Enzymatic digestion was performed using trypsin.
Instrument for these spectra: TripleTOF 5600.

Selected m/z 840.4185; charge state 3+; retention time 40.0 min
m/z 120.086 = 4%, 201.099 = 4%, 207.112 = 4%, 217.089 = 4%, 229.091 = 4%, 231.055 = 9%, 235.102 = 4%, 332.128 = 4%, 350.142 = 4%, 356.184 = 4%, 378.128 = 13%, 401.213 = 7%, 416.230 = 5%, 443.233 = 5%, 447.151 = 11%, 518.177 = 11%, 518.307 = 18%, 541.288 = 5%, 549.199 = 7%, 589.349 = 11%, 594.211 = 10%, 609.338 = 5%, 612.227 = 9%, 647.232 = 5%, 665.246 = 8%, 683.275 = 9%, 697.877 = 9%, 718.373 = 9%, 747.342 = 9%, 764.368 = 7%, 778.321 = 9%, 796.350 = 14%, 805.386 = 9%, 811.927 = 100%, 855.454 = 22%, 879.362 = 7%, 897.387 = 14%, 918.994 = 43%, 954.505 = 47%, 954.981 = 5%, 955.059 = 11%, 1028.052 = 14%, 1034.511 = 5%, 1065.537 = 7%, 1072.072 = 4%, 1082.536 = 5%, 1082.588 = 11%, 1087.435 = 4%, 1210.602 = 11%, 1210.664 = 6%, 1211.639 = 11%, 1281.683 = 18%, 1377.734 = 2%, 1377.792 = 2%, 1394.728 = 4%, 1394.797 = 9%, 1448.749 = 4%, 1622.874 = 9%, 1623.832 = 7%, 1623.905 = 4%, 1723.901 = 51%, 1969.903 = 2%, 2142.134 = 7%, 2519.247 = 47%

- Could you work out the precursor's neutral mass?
  Computed: 2518.234 Da. Method: (m/z − 1.00728) × 3.

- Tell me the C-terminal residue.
  That is arginine (R).

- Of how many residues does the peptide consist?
  The peptide has 22 residues.

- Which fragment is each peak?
  518.31: y4+, 589.35: y5+ +A, 855.45: y7+ +HE, 954.51: y8+ +V, 1082.59: y9+ +Q, 1281.68: y11+ +AQ, 1394.73: y12+ +L, 697.88: y12++, 1622.87: y14+ +PM, 811.93: y14++, 1723.90: y15+ +T, 918.99: y16++ +L, 1028.05: y18++ +FA, 2142.13: y19+ +S, 378.13: b3+ +DDF, 612.23: b5+ +SF, 683.28: b6+ +A, 796.35: b7+ +L, 897.39: b8+ +T, 1065.54: y9-NH3+, 1377.73: y12-NH3+, 447.15: b4-H2O+, 594.21: b5-H2O+, 665.25: b6-H2O+, 350.14: a3+, 2519.25: p+, 443.23: int LTPM

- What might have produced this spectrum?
  DDFSFALTPMLAQQVHEAPVFR
How sure: 99%
Could also be: n/a

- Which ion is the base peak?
  Assignment for m/z 811.927: y14++, i.e. the last 14 residues (PMLAQQVHEAPVFR), charge 2+.

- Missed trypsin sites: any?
  There are none.

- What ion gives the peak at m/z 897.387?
  For m/z 897.387, the assignment is b8+: the first 8 residues (DDFSFALT), charge 1+.